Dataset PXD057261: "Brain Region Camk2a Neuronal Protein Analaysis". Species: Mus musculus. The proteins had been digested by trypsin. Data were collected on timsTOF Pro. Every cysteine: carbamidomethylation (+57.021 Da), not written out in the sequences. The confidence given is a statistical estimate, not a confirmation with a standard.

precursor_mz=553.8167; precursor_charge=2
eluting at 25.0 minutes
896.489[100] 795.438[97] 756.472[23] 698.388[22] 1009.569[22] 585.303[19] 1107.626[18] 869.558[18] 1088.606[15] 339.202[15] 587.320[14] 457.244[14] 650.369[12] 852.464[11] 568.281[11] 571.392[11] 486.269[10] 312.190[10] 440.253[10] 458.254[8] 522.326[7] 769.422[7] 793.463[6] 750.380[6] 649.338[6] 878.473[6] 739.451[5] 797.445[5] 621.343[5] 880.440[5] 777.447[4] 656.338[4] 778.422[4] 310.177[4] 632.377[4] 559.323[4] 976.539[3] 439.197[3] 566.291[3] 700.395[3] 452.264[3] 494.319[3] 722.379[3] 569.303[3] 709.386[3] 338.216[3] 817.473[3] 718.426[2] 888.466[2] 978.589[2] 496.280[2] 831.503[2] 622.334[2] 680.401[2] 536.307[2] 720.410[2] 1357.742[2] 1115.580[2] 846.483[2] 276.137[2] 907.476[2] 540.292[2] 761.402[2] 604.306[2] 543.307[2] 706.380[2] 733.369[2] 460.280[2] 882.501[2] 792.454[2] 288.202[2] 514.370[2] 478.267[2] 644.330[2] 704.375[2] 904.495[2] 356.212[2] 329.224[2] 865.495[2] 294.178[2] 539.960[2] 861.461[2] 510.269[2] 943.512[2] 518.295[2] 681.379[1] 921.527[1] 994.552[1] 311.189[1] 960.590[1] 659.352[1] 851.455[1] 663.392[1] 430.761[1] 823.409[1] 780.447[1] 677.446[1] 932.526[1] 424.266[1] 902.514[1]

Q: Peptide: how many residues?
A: The peptide has 9 residues.

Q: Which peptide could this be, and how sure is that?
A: PITPLQFYK
Estimated confidence: secure, 99%

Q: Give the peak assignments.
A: 294.18 (b3-H2O+) | 310.18 (y2+) | 312.19 (b3+) | 339.20 (internal-PLQ) | 439.20 (internal-QFY) | 440.25 (internal-TPLQ) | 457.24 (y3+) | 486.27 (internal-PLQF) | 496.28 (y8-H2O++) | 522.33 (b5+) | 568.28 (y4-NH3+) | 585.30 (y4+) | 632.38 (b6-H2O+) | 649.34 (internal-PLQFY) | 698.39 (y5+) | 778.42 (y6-NH3+) | 795.44 (y6+) | 797.45 (b7+) | 878.47 (y7-H2O+) | 896.49 (y7+) | 1009.57 (y8+)

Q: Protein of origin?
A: Bleomycin hydrolase (Blmh, Q8R016), residues 247 to 255.

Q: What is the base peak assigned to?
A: You are looking at y7+ at m/z 896.489, which corresponds to the last 7 residues (TPLQFYK), charge 1+.

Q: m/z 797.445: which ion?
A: The annotation at m/z 797.445 is b7+, which stands for the first 7 residues (PITPLQF), charge 1+.

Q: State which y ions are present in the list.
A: y2, y3, y4, y5, y6, y7 and y8.